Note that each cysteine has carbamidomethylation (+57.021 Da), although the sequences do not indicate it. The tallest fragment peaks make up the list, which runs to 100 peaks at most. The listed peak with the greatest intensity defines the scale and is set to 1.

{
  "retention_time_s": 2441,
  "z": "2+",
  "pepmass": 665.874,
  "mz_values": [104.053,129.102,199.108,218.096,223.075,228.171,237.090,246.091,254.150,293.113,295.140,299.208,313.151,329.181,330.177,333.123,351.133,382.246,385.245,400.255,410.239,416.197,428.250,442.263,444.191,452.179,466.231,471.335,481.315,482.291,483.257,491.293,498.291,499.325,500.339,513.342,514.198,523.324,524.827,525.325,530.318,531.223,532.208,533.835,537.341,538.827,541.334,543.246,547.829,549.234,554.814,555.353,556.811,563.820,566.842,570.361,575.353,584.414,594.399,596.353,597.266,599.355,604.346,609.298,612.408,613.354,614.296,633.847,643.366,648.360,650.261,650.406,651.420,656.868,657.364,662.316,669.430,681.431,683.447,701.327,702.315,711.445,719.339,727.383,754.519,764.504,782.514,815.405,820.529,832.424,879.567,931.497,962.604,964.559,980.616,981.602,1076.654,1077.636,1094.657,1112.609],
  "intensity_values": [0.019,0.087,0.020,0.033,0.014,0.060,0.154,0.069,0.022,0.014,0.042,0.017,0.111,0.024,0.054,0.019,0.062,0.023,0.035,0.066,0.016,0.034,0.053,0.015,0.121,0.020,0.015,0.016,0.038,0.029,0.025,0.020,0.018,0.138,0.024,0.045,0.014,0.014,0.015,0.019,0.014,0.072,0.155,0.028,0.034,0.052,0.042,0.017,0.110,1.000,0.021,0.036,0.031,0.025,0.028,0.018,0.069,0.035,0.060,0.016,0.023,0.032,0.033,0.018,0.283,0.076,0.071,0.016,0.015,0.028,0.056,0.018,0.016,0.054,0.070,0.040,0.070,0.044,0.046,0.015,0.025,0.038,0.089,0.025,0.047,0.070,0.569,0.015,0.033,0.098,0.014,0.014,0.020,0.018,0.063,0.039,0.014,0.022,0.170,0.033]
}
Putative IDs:
  VKATVIGLPTNMS	0.98
Mods: none
Molecular formula: C58H103N15O18S
Theoretical neutral mass: 1329.7326 Da
Share of listed intensity explained: 74%
Bonds covered: 11 of 12
Residues whose order the peaks leave open: V1-K2
Peak labels: 237.090 (y2) | 351.133 (y3) | 452.179 (y4) | 549.234 (y5) | 662.316 (y6) | 719.339 (y7) | 832.424 (y8) | 931.497 (y9) | 228.171 (b2) | 299.208 (b3) | 400.255 (b4) | 499.325 (b5) | 612.408 (b6) | 669.430 (b7) | 782.514 (b8) | 879.567 (b9) | 980.616 (b10) | 1094.657 (b11) | 547.829 (b11(2+)) | 613.354 (b12(2+)) | 333.123 (y3-H2O) | 531.223 (y5-H2O) | 532.208 (y5-NH3) | 701.327 (y7-H2O) | 702.315 (y7-NH3) | 815.405 (y8-NH3) | 382.246 (b4-H2O) | 481.315 (b5-H2O) | 594.399 (b6-H2O) | 651.420 (b7-H2O) | 764.504 (b8-H2O) | 962.604 (b10-H2O) | 1076.654 (b11-H2O) | 1077.636 (b11-NH3) | 538.827 (b11-H2O(2+)) | 604.346 (b12-H2O(2+)) | 584.414 (a6) | 754.519 (a8) | 656.868 (precursor-H2O(2+)) | 657.364 (precursor-NH3(2+)) | 199.108 (internal-PT) | 218.096 (internal-NM-CO) | 246.091 (internal-NM) | 295.140 (internal-PTN-H2O) | 313.151 (internal-PTN) | 385.245 (internal-ATVI) | 444.191 (internal-PTNM) | 104.053 (immonium M)

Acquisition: The fragments were produced by HCD. These are synthetic peptides, not a digest.